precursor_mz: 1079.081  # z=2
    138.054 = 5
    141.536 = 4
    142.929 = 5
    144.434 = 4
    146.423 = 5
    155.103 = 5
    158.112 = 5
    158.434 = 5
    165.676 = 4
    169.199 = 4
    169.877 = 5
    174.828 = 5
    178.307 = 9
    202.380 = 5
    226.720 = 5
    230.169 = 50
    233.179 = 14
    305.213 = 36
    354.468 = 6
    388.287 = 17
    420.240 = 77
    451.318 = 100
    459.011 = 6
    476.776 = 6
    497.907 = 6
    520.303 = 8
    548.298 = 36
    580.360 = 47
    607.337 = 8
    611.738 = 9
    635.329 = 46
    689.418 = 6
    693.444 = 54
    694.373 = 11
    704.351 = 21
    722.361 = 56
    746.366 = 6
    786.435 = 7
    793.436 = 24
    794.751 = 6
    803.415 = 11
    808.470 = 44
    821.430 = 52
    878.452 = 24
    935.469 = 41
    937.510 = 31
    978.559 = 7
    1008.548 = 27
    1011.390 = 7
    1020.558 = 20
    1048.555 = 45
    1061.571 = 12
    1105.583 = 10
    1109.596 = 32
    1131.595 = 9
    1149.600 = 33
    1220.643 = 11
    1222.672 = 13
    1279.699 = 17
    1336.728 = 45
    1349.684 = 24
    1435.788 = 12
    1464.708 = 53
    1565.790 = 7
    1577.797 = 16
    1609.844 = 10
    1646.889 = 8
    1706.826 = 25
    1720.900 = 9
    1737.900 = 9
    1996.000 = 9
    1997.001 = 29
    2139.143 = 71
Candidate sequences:
#1 (tmtpro)-DQSSVGGLTAEDIEK(tmtpro) (confidence 99%)
Calculated mass: 2156.1458 Da
Matched intensity: 74%
Cleavages seen: 14 of 14
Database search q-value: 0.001
Organism: Mus musculus
Residues the ladder does not order: none
Labelled peaks:
- 305.213: whole tag
- 420.240: b1
- 451.318: y1
- 520.303: a2
- 548.298: b2
- 580.360: y2
- 607.337: a3
- 635.329: b3
- 693.444: y3
- 704.351: b4-H2O
- 722.361: b4
- 793.436: a5
- 803.415: b5-H2O
- 808.470: y4
- 821.430: b5
- 878.452: b6
- 935.469: b7
- 937.510: y5
- 1008.548: y6
- 1020.558: a8
- 1048.555: b8
- 1109.596: y7
- 1131.595: b9-H2O
- 1149.600: b9
- 1220.643: b10
- 1222.672: y8
- 1279.699: y9
- 1336.728: y10
- 1349.684: b11
- 1435.788: y11
- 1464.708: b12
- 1577.797: b13
- 1609.844: y13
- 1706.826: b14
- 1737.900: y14

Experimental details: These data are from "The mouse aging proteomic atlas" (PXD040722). The sample was prepared from Mus musculus. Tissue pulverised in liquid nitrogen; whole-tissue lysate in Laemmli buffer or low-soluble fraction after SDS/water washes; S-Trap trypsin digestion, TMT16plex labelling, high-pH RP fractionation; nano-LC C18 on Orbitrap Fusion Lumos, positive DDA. Recorded for this sample: strain: C57BL/6J; genotype: wild type; mixed in run: ages 6, 15, 24 and 30 months. Protease used: trypsin. Instrument | Orbitrap Fusion Lumos.